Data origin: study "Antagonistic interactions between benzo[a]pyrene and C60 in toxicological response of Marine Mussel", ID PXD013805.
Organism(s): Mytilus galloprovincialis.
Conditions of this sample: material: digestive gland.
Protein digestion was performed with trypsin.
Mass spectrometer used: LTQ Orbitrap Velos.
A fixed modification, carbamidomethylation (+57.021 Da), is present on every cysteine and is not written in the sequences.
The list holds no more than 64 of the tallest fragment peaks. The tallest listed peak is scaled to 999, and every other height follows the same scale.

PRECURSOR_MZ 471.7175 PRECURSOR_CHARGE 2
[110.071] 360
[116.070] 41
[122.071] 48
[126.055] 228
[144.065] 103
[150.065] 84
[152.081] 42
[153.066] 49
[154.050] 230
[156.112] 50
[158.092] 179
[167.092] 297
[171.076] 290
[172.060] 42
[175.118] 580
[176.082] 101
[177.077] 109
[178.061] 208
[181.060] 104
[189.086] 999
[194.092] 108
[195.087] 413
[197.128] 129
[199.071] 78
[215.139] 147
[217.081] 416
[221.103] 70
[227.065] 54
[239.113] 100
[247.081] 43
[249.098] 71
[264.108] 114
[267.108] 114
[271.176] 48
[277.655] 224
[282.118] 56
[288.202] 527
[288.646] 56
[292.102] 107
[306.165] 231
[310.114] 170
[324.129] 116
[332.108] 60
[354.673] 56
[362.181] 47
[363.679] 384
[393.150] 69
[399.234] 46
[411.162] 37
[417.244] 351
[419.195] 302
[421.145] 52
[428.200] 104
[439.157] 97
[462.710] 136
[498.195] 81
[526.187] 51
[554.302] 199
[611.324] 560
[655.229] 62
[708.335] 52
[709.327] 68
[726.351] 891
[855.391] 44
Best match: SEDGHEIR [very high]
Modifications: none
Monoisotopic mass: 941.4203 Da
Cleavages seen: 7 of 7
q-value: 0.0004
Order taken from the database: none
Marked peaks:
[110.071] 360 <immonium H>
[116.070] 41 <?>
[122.071] 48 <?>
[126.055] 228 <?>
[144.065] 103 <?>
[150.065] 84 <?>
[152.081] 42 <?>
[153.066] 49 <?>
[154.050] 230 <?>
[156.112] 50 <?>
[158.092] 179 <y1-NH3>
[167.092] 297 <int(GH-CO)>
[171.076] 290 <?>
[172.060] 42 <?>
[175.118] 580 <y1>
[176.082] 101 <?>
[177.077] 109 <?>
[178.061] 208 <?>
[181.060] 104 <?>
[189.086] 999 <a2>
[194.092] 108 <?>
[195.087] 413 <int(GH)>
[197.128] 129 <?>
[199.071] 78 <b2-H2O>
[215.139] 147 <?>
[217.081] 416 <b2>
[221.103] 70 <?>
[227.065] 54 <?>
[239.113] 100 <int(HE-CO)>
[247.081] 43 <?>
[249.098] 71 <int(HE-H2O)>
[264.108] 114 <?>
[267.108] 114 <int(HE)>
[271.176] 48 <y2-NH3>
[277.655] 224 <y4++>
[282.118] 56 <?>
[288.202] 527 <y2>
[288.646] 56 <?>
[292.102] 107 <?>
[306.165] 231 <y5++>
[310.114] 170 <int(DGH)>
[324.129] 116 <int(GHE)>
[332.108] 60 <b3>
[354.673] 56 <y6-H2O++>
[362.181] 47 <?>
[363.679] 384 <y6++>
[393.150] 69 <?>
[399.234] 46 <y3-H2O>
[411.162] 37 <?>
[417.244] 351 <y3>
[419.195] 302 <y7-H2O++>
[421.145] 52 <?>
[428.200] 104 <y7++>
[439.157] 97 <int(EDGH)>
[462.710] 136 <precursor-H2O++>
[498.195] 81 <a5>
[526.187] 51 <b5>
[554.302] 199 <y4>
[611.324] 560 <y5>
[655.229] 62 <b6>
[708.335] 52 <y6-H2O>
[709.327] 68 <y6-NH3>
[726.351] 891 <y6>
[855.391] 44 <y7>